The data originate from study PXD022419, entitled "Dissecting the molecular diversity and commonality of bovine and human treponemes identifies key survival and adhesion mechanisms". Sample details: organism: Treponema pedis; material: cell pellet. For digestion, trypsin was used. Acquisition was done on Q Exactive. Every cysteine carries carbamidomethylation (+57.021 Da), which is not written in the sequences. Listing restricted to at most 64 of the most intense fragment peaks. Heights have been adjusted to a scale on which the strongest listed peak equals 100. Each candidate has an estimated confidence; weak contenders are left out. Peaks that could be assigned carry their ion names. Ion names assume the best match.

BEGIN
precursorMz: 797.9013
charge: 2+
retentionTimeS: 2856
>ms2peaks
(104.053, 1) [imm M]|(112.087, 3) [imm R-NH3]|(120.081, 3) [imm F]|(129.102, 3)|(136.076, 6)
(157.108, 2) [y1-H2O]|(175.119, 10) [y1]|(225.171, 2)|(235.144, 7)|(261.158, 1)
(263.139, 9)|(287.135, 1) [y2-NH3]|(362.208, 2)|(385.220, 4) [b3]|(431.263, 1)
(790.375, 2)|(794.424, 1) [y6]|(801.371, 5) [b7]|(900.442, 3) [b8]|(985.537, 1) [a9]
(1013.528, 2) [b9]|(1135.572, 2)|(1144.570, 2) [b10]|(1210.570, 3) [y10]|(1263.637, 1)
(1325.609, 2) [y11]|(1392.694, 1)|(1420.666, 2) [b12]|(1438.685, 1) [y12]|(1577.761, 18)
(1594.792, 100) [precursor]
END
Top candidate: RLDESAEVIMFER, 0.99
Modifications: none; Theoretical neutral mass: 1593.7821 Da; Mass error: +3.7 ppm; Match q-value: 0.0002; Source protein: Coenzyme A disulfide reductase (TPE_2679, S6A585); Precursor neutral mass: 1593.788 Da